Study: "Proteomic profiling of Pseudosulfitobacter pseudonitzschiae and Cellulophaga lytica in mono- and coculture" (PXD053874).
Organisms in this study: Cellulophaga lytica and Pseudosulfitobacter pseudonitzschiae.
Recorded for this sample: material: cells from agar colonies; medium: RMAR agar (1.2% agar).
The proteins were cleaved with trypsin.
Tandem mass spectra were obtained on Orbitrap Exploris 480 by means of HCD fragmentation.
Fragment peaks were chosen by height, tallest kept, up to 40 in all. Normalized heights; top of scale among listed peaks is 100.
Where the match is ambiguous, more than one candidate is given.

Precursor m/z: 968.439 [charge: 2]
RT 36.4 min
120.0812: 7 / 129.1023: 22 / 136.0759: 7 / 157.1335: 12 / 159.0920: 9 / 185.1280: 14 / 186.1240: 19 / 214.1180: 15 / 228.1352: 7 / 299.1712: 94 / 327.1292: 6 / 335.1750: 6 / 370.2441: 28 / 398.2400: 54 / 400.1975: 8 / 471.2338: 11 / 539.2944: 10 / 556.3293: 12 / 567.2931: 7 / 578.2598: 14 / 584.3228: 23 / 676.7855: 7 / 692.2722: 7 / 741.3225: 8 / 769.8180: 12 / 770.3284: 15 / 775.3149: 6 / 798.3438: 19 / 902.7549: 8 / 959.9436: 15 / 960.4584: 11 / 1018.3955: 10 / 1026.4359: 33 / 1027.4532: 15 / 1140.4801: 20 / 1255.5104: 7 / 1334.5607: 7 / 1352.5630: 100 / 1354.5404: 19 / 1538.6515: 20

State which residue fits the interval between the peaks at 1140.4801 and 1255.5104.
The spacing comes out at 115.0303. That corresponds to aspartate (D), residue mass 115.0269.

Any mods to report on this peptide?
The answer is no.

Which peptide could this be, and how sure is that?
AINVWPDNPMGYGADGMK
Match confidence: 0.99

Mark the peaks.
y_1-H2O at 129.1023 | imm. Y at 136.0759 | a_2 at 157.1335 | imm. W at 159.0920 | b_2 at 185.1280 | int(NV-CO) at 186.1240 | int(NV) at 214.1180 | int(IN) at 228.1352 | b_3 at 299.1712 | int(PDN) at 327.1292 | y_3 at 335.1750 | a_4 at 370.2441 | b_4 at 398.2400 | int(NVW) at 400.1975 | b_5-NH3 at 567.2931 | y_6 at 578.2598 | b_5 at 584.3228 | y_13 2+ at 676.7855 | y_7 at 741.3225 | y_14 2+ at 769.8180 | y_8 at 798.3438 | y_10 at 1026.4359 | y_11 at 1140.4801 | y_12 at 1255.5104 | y_13-H2O at 1334.5607 | y_13 at 1352.5630 | y_14 at 1538.6515

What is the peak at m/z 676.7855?
Ion y_13 2+ is the peak at m/z 676.7855: the last 13 residues (PDNPMGYGADGMK), charge 2+.

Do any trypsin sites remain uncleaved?
Zero missed sites.

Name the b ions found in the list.
b2, b3, b4 and b5.

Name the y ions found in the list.
y3, y6, y7, y8, y10, y11, y12, y13 and y14.